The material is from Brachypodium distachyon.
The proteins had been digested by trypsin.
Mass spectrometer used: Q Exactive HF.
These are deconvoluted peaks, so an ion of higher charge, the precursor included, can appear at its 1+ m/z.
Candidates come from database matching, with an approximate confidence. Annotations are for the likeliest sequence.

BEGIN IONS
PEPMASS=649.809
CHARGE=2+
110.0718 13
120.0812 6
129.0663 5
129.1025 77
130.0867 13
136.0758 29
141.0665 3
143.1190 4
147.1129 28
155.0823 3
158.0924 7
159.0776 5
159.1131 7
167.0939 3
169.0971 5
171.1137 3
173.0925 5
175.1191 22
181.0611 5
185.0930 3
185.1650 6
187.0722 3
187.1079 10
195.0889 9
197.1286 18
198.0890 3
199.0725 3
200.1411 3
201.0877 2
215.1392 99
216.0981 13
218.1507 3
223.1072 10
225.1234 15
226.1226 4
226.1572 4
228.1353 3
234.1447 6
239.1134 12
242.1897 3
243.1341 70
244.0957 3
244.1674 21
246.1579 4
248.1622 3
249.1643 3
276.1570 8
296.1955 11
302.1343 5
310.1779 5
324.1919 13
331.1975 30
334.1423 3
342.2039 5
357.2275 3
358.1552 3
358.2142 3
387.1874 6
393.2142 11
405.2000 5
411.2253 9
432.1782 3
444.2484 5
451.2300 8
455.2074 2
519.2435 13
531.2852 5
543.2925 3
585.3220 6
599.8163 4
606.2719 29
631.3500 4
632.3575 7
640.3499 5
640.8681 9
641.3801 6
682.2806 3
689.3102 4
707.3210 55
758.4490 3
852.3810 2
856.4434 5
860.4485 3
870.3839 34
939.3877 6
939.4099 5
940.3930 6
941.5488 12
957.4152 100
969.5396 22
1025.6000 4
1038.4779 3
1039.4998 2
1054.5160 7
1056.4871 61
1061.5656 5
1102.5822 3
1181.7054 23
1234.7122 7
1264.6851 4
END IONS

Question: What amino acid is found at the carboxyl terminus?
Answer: Lysine (K).

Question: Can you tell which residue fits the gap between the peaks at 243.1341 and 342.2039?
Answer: The distance between the peaks is 99.0698, which fits the residue mass of valine (V), 99.0684.

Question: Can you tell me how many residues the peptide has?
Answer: It contains 11 residues.

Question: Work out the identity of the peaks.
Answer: y1 147.11; y2 276.16; y3 405.20; y4 519.24; y5 606.27; y6 707.32; y7 870.38; y8 957.42; y9 1056.49; b2 243.13; b3 342.20; y1-H2O 129.10; y1-NH3 130.09; y3-H2O 387.19; y6-H2O 689.31; y7-H2O 852.38; y8-H2O 939.41; y8-NH3 940.39; y9-H2O 1038.48; b2-H2O 225.12; b3-H2O 324.19; b4-H2O 411.23; a2 215.14; int. VS-CO 159.11; int. VS-H2O 169.10; int. VS 187.11; Y immonium 136.08

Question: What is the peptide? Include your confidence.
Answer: ELVSYTSNEEK [99%]

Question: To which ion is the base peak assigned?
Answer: The ion y8 gives the peak at m/z 957.4152; it corresponds to the last 8 residues (SYTSNEEK), charge 1+.

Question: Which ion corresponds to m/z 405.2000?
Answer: The peak at m/z 405.2000 comes from y3, that is, the last 3 residues (EEK), charge 1+.